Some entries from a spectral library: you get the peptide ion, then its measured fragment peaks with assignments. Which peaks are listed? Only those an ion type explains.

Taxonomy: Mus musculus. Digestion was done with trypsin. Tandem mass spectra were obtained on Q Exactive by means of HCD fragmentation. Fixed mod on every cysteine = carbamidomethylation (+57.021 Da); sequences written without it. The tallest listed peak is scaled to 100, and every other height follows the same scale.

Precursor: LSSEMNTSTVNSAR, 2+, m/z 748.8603
- 104.05 | 14 (immonium M)
- 173.13 | 29 (a2+)
- 175.12 | 43 (y1+)
- 183.11 | 20 (b2-H2O+)
- 189.09 | 17 (int(TS))
- 201.12 | 32 (b2+)
- 216.10 | 14 (int(NT))
- 217.08 | 35 (int(SE))
- 270.14 | 26 (b3-H2O+)
- 286.10 | 23 (int(SSE-H2O))
- 304.11 | 15 (int(SSE))
- 333.19 | 27 (y3+)
- 399.19 | 15 (b4-H2O+)
- 447.23 | 41 (y4+)
- 546.30 | 33 (y5+)
- 647.35 | 28 (y6+)
- 734.38 | 70 (y7+)
- 740.35 | 18 (parent-NH3++)
- 835.43 | 58 (y8+)
- 932.45 | 19 (y9-NH3+)
- 949.47 | 100 (y9+)
- 1063.48 | 18 (y10-NH3+)
- 1080.51 | 65 (y10+)
- 1209.55 | 18 (y11+)
- 1296.58 | 23 (y12+)
- 1383.62 | 15 (y13+)
Estimated confidence: 0.99